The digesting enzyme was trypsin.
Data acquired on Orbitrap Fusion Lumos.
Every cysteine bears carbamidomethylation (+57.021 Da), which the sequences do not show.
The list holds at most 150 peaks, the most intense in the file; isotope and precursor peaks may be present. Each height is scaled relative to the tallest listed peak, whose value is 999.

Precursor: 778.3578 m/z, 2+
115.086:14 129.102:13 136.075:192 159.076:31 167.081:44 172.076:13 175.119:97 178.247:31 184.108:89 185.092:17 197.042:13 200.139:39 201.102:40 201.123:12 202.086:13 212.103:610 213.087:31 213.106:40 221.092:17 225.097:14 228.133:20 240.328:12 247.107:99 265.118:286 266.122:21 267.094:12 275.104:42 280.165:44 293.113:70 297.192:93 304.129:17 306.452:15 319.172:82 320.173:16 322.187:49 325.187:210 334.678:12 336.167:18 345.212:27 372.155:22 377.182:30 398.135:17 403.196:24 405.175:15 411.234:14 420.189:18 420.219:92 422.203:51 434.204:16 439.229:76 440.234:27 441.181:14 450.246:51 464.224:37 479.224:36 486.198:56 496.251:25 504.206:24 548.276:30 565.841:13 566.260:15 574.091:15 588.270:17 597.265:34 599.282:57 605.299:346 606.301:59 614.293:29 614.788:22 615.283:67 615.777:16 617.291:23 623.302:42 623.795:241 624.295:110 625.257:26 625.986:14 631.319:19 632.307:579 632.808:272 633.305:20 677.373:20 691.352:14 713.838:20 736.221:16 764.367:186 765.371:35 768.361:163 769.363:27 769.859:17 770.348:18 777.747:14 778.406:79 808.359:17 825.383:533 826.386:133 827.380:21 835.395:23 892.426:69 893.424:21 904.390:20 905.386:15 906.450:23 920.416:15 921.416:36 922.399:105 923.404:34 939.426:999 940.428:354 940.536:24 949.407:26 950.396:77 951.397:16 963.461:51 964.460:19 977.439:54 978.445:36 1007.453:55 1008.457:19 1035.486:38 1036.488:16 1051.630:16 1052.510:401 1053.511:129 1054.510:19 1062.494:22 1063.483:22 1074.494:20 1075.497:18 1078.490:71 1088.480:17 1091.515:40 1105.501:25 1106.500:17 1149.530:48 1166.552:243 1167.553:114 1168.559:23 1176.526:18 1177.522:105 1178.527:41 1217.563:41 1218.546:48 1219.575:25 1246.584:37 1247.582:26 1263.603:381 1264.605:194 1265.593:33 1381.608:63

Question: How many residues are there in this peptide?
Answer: It contains 14 residues.

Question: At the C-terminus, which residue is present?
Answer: R, arginine.

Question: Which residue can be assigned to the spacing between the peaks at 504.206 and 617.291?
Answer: The interval measures 113.085 and matches leucine or isoleucine (L/I), residue mass 113.084.

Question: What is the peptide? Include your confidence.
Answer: {"EYPNINGYGQTGSR": "99%"}

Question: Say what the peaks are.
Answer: 136.075: imm. Y; 159.076: int TG; 175.119: y1; 184.108: int PN-CO; 200.139: int NI-CO; 212.103: int PN; 213.106: int PN M+1; 221.092: int GY; 228.133: int NI; 265.118: a2; 266.122: a2 M+1; 275.104: b2-H2O; 293.113: b2; 319.172: y3; 320.173: y3 M+1; 325.187: int PNI; 372.155: b3-H2O; 403.196: y4-NH3; 420.219: y4; 439.229: int PNIN; 440.234: int PNIN M+1; 486.198: b4-H2O; 496.251: int PNING; 504.206: b4; 548.276: y5; 588.270: y6-NH3; 599.282: b5-H2O; 605.299: y6; 606.301: y6 M+1; 617.291: b5; 623.302: y12-H2O++; 623.795: y12-NH3++; 624.295: y12-NH3++ M+1; 632.307: y12++; 632.808: y12++ M+1; 633.305: y12++ M+2; 713.838: y13++; 768.361: y7; 769.363: y7 M+1; 770.348: b7-H2O; 808.359: y8-NH3; 825.383: y8; 826.386: y8 M+1; 921.416: y9-H2O; 922.399: y9-NH3; 923.404: y9-NH3 M+1; 939.426: y9; 940.428: y9 M+1; 1035.486: y10-NH3; 1036.488: y10-NH3 M+1; 1052.510: y10; 1053.511: y10 M+1; 1054.510: y10 M+2; 1149.530: y11-NH3; 1166.552: y11; 1167.553: y11 M+1; 1168.559: y11 M+2; 1246.584: y12-NH3; 1247.582: y12-NH3 M+1; 1263.603: y12; 1264.605: y12 M+1; 1381.608: b13

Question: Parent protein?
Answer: Cell envelope biogenesis protein OmpA (CTM62_09110, A0A2D3L8F9), residues 310 to 323 (shared; other genes: 11).

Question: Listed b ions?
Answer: b2, b4, b5 and b13.

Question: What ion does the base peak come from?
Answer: The peak at m/z 939.426 comes from y9, that is, the last 9 residues (NGYGQTGSR), charge 1+.

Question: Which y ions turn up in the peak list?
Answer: y1, y3, y4, y5, y6, y7, y8, y9, y10, y11, y12 and y13.